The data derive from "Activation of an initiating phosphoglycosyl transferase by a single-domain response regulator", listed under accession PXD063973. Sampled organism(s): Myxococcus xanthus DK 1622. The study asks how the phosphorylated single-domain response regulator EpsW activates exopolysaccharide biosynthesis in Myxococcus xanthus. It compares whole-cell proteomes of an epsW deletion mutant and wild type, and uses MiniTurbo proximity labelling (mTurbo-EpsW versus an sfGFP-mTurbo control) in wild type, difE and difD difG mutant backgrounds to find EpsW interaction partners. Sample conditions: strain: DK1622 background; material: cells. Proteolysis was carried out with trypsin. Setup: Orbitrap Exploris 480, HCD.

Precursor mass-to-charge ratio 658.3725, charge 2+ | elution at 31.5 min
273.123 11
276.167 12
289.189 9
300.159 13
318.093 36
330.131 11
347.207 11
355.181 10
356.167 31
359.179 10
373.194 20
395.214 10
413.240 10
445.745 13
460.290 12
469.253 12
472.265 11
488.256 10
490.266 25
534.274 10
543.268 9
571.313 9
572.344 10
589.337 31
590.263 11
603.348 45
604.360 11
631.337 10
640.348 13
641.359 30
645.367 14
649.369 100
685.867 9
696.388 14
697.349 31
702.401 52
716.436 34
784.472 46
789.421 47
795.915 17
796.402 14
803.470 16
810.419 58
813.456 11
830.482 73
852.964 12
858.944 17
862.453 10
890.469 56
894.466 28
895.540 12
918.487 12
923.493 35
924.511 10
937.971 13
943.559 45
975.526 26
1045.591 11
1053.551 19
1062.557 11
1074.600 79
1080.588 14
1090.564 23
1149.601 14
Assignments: y3 289.19; y5 490.27; y6 603.35; y7 716.44; y8 830.48; y9 943.56; y10 1074.60; b3 373.19; y8-NH3 813.46; b3-H2O 355.18; b3-NH3 356.17; b4-NH3 469.25; b6-NH3 696.39; b10-H2O 1080.59; prec-H2O²⁺ 649.37; int. SNA 273.12; int. MLN 359.18; int. IMLN 472.27
Hits:
1) QIMLNLLSNAAK (prob. 0.99)
Formula: C57H102N16O17S
Precursor error: -1.9 ppm
Matched intensity: 38%
Bond coverage: 7 of 11
Protein match: histidine kinase (MXAN_0733, Q1DEC4)
Location: 471-482
Species: Myxococcus xanthus